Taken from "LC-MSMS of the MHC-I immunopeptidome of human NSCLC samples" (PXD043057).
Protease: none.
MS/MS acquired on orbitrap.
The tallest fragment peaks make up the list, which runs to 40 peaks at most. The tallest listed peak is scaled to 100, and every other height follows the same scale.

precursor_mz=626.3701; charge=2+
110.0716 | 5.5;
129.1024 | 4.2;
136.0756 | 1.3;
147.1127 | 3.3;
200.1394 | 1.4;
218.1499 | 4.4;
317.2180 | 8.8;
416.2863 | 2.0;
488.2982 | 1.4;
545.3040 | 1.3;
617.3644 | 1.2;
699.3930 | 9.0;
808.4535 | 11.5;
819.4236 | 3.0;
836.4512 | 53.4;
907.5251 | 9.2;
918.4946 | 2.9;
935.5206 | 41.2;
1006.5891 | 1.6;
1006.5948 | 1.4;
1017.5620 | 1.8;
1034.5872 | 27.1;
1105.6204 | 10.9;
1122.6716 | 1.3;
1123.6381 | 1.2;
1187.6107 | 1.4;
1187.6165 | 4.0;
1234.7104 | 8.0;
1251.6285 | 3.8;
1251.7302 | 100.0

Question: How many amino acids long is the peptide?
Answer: Peptide length = 11 residues.

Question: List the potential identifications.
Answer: RIFAPNHVVAK
Posterior probability: 0.99
Runners-up: -

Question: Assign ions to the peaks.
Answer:
| m/z | ion |
|---|---|
| 110.0716 | imm(H) |
| 129.1024 | y1-H2O |
| 147.1127 | y1 |
| 200.1394 | y2-H2O |
| 218.1499 | y2 |
| 317.2180 | y3 |
| 416.2863 | y4 |
| 488.2982 | b4 |
| 617.3644 | prec-H2O++ |
| 699.3930 | b6 |
| 808.4535 | a7 |
| 819.4236 | b7-NH3 |
| 836.4512 | b7 |
| 907.5251 | a8 |
| 918.4946 | b8-NH3 |
| 935.5206 | b8 |
| 1006.5948 | a9 |
| 1017.5620 | b9-NH3 |
| 1034.5872 | b9 |
| 1105.6204 | b10 |
| 1251.7302 | prec |

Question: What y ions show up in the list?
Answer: y1, y2, y3 and y4.